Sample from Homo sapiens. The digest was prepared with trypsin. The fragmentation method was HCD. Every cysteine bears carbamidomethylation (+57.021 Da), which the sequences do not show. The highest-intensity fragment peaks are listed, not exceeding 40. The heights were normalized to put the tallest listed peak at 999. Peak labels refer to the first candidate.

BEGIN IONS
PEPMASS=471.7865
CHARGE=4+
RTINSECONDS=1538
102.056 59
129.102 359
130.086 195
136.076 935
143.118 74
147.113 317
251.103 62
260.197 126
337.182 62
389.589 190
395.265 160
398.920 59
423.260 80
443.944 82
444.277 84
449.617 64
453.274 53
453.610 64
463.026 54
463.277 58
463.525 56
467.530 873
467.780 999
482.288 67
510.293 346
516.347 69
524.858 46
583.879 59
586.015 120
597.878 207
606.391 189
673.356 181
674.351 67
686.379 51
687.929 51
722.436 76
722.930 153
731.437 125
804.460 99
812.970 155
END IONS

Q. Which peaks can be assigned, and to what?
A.
467.780	p-NH3++++ isotope
136.076	imm. Y
467.530	p-NH3++++
129.102	b2++
510.293	y4
147.113	y1
597.878	b10-NH3++
130.086	y1-NH3
606.391	b10++
673.356	y5
812.970	b13++
722.930	b12-NH3++
260.197	y2
731.437	b12++
586.015	y14+++
804.460	b13-NH3++
423.260	y3
722.436	b12-H2O++
516.347	b9-NH3++
251.103	internal-YS
337.182	y5++
687.929	b11++
686.379	y11++
524.858	b9++

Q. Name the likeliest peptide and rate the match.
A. KKKKKRPPGYYSYLK (confidence 99%)

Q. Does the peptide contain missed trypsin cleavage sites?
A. Yes: after K1, K2, K3, K4 and K5 (5 in all).

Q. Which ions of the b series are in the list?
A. b2, b9, b10, b11, b12 and b13.